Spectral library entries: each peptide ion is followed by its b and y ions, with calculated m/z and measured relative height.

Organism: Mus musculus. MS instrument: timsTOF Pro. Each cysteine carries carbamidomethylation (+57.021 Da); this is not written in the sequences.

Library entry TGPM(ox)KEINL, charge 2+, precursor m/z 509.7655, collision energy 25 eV
mz 531.2595 intens 100 [b5];
mz 763.4019 intens 88 [y6];
mz 887.4291 intens 75 [b8];
mz 660.3021 intens 67 [b6];
mz 773.3862 intens 61 [b7];
mz 403.1646 intens 51 [b4];
mz 860.4546 intens 44 [y7];
mz 917.4761 intens 39 [y8];
mz 359.2289 intens 16 [y3]

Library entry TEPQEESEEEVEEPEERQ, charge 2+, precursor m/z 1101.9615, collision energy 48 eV
mz 658.3155 intens 100 [y5];
mz 916.4007 intens 33 [y7];
mz 1059.4113 intens 30 [b9];
mz 303.1775 intens 29 [y2];
mz 714.2941 intens 26 [b6];
mz 1015.4691 intens 26 [y8];
mz 432.2201 intens 24 [y3];
mz 930.3687 intens 24 [b8];
mz 585.2515 intens 18 [b5];
mz 787.3581 intens 16 [y6];
mz 561.2627 intens 12 [y4];
mz 328.1503 intens 11 [b3];
mz 801.3261 intens 10 [b7];
mz 456.2089 intens 9 [b4]

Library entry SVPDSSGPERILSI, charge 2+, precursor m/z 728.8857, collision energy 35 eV
mz 1058.5841 intens 100 [y10];
mz 971.5520 intens 84 [y9];
mz 827.4985 intens 56 [y7];
mz 884.5200 intens 47 [y8];
mz 486.2195 intens 45 [b5];
mz 601.4032 intens 42 [y5];
mz 730.4457 intens 37 [y6];
mz 630.2729 intens 37 [b7];
mz 573.2515 intens 33 [b6];
mz 399.1874 intens 32 [b4];
mz 332.2180 intens 31 [y3];
mz 1012.4694 intens 17 [b10];
mz 445.3021 intens 12 [y4];
mz 856.3683 intens 6 [b9]

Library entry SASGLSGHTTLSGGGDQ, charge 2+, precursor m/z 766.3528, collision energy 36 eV
mz 798.3741 intens 100 [b9];
mz 520.1998 intens 85 [y6];
mz 1099.5378 intens 75 [b12];
mz 416.2140 intens 67 [b5];
mz 503.2460 intens 64 [b6];
mz 835.3792 intens 61 [y9];
mz 319.1248 intens 52 [y3];
mz 433.1678 intens 52 [y5];
mz 1012.5058 intens 44 [b11];
mz 633.2839 intens 40 [y7];
mz 1029.4596 intens 33 [y11];
mz 899.4218 intens 27 [b10];
mz 734.3315 intens 23 [y8];
mz 303.1299 intens 20 [b4];
mz 697.3264 intens 9 [b8];
mz 972.4381 intens 7 [y10]

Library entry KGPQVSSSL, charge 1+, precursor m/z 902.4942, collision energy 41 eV
mz 684.3675 intens 100 [b7];
mz 774.3992 intens 80 [y8];
mz 510.3035 intens 62 [b5];
mz 597.3355 intens 61 [b6];
mz 771.3995 intens 58 [b8];
mz 717.3777 intens 52 [y7]